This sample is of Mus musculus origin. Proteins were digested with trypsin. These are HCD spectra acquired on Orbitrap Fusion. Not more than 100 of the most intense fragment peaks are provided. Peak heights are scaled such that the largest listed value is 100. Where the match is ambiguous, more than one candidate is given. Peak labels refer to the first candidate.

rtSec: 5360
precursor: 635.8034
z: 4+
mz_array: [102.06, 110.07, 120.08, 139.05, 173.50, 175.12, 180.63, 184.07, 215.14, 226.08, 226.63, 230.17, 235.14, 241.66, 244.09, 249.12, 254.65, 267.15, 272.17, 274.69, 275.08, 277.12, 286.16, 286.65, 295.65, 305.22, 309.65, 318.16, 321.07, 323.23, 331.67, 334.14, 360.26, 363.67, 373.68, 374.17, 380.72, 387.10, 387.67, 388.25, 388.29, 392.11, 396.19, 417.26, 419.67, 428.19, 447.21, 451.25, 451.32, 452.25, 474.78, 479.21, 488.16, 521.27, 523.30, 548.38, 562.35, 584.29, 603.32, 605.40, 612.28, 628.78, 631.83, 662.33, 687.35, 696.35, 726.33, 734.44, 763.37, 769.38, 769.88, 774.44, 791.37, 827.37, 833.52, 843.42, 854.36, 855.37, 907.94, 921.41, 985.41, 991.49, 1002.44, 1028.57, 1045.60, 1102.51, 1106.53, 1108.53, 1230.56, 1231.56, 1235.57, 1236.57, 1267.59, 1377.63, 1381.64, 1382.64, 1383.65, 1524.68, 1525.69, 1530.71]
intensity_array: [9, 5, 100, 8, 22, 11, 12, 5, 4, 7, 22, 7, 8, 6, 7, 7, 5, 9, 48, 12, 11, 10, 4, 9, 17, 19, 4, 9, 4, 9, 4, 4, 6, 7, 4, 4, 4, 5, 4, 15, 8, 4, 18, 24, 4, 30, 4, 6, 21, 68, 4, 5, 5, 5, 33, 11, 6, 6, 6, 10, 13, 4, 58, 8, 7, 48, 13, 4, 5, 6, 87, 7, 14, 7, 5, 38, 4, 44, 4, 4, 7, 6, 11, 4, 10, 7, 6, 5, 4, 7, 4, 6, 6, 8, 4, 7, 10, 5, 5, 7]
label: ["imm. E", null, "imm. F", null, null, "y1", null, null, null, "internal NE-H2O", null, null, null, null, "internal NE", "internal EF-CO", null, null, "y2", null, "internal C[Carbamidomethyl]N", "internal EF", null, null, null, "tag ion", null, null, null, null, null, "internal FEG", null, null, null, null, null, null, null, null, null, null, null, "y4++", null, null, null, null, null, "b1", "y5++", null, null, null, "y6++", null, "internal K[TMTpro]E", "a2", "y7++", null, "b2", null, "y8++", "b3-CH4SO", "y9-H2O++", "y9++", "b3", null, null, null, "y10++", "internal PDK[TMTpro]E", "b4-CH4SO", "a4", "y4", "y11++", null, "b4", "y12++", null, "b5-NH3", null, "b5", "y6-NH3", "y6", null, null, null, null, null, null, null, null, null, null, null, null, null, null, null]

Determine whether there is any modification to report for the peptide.
The answer is yes: a TMTpro tag on the N-terminus, oxidation on M1, carbamidomethylation on C2, carbamidomethylation on C9 and a TMTpro tag on K12.

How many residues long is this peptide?
Residue count: 15.

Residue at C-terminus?
That is arginine (R).

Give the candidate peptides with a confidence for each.
[TMTpro]-M[Oxidation]C[Carbamidomethyl]NEFFEGC[Carbamidomethyl]PDK[TMTpro]EPR - 99%

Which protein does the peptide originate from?
Protein S100-A4 (S100a4, P07091), residues 85 to 99.